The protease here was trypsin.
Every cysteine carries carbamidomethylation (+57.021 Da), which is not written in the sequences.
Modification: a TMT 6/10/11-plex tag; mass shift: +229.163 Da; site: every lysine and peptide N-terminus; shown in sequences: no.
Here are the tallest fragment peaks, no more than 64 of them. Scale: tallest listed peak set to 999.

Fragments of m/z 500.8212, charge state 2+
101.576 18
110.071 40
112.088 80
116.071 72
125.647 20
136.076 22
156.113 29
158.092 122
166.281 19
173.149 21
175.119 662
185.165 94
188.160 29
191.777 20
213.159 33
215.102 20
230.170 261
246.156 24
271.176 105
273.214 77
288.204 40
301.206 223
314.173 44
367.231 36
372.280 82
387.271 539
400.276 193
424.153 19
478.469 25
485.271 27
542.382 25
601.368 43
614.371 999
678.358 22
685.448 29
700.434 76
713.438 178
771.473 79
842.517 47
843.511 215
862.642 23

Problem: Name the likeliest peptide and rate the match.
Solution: AVVDVIR, probable, 95%

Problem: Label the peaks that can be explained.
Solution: 112.088 is immonium R-17; 158.092 is y(1)-17; 175.119 is y(1); 185.165 is int(VI-28); 213.159 is int(VI); 215.102 is int(VD); 230.170 is cleaved tag; 271.176 is y(2)-17; 273.214 is a(1); 288.204 is y(2); 301.206 is b(1); 314.173 is int(VVD); 372.280 is a(2); 387.271 is y(3); 400.276 is b(2); 485.271 is y(4)-17; 601.368 is y(5); 614.371 is b(4); 685.448 is a(5); 700.434 is y(6); 713.438 is b(5)

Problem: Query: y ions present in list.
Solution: y1, y2, y3, y5 and y6.

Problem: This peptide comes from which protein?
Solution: Prolactin-inducible protein (PIP, P12273), residues 112 to 118.

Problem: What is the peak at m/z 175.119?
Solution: The peak at m/z 175.119 is y(1): the last residue (R), charge 1+.

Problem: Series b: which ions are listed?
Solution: b1, b2, b4 and b5.